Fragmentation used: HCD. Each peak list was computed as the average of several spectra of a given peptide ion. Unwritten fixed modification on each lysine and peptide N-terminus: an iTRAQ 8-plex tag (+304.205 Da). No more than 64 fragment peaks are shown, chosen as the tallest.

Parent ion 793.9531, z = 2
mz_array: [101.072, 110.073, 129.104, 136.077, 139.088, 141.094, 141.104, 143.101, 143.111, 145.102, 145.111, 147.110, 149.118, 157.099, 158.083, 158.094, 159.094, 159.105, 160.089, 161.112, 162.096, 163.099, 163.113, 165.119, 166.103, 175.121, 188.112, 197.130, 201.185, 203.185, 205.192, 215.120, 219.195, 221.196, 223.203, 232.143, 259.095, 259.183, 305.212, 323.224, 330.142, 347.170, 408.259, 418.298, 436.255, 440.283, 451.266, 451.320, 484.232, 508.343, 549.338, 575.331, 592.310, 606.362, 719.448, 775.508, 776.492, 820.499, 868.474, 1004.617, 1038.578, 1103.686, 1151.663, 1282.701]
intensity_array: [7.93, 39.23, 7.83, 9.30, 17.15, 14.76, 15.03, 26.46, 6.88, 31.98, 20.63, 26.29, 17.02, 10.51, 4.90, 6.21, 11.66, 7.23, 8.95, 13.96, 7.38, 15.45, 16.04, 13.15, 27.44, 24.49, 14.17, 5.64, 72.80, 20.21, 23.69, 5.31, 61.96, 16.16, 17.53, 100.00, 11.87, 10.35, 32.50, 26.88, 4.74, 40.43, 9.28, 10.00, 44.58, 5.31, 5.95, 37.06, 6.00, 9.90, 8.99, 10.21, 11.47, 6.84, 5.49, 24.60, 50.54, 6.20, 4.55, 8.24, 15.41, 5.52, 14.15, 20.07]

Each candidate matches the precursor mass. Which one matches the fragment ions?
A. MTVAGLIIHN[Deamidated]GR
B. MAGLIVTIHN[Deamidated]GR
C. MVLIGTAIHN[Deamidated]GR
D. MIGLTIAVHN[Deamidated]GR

Best fit: D
Ion matches (b and y): 7 for A, 7 for B, 7 for C and 14 for D.

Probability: 99%
Peak labels: 110.073 (imm. H) | 158.094 (y1-NH3) | 175.121 (y1) | 232.143 (y2) | 305.212 (tag ion) | 330.142 (y3-NH3) | 347.170 (y3) | 408.259 (a1) | 436.255 (b1) | 484.232 (y4) | 549.338 (b2) | 606.362 (b3) | 719.448 (b4) | 820.499 (b5) | 868.474 (y8) | 1004.617 (b7) | 1038.578 (y10) | 1103.686 (b8) | 1151.663 (y11)